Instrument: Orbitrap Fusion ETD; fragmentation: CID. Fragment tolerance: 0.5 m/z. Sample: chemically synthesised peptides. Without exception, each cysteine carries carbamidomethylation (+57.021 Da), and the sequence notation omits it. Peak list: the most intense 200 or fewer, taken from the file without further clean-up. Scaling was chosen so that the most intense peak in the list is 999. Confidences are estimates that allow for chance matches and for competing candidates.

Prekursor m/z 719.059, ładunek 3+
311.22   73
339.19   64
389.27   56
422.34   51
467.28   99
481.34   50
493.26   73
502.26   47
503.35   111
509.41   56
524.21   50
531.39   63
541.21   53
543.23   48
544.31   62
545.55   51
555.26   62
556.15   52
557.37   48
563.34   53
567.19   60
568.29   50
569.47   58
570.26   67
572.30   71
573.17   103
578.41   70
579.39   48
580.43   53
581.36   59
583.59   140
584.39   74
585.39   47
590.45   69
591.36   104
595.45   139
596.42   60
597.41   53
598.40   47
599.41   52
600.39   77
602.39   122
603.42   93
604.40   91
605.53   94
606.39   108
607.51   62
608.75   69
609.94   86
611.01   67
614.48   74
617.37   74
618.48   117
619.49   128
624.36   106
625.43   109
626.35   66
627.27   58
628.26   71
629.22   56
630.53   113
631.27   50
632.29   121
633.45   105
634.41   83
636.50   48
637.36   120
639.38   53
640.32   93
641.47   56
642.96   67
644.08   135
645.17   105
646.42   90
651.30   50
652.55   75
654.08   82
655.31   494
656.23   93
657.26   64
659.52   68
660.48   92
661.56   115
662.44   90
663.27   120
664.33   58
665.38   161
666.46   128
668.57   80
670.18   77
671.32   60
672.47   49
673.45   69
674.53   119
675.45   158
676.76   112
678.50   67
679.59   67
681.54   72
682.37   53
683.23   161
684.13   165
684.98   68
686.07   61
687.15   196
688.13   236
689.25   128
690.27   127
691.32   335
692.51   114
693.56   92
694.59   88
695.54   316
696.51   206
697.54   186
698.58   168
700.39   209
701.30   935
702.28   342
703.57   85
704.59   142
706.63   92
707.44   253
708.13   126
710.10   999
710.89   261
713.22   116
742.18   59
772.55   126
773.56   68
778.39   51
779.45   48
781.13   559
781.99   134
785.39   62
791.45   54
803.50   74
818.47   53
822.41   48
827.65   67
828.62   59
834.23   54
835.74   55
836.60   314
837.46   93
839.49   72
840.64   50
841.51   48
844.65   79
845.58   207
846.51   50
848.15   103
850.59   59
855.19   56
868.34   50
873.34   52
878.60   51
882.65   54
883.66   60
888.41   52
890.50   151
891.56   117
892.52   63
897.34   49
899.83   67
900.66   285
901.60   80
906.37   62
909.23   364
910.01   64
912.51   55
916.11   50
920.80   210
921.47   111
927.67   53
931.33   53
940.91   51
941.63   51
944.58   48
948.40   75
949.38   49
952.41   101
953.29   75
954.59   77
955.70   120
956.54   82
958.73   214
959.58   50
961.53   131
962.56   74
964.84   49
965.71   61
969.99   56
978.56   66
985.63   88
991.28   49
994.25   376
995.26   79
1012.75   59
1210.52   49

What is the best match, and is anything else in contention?
APAVQQPFINKASNSVLQSR [99%]

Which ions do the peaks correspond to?
  339.19 b(4)
  467.28 b(5)
  503.35 y(4)
  595.45 b(6)
  596.42 b(6) iso1
  602.39 y(5) or y(11)++
  695.54 y(19)+++
  713.22 precursor-H2O+++
  781.13 y(14)++
  803.50 y(7)
  839.49 b(8)
  840.64 b(8) iso1
  890.50 y(8)
  909.23 y(16)++
  952.41 b(9)
  953.29 b(9) iso1
  958.73 y(17)++
  961.53 y(9)
  962.56 y(9) iso1
  994.25 y(18)++

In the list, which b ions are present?
b4, b5, b6, b8 and b9.

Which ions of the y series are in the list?
y4, y7, y8, y9, y14, y16, y17, y18 and y19.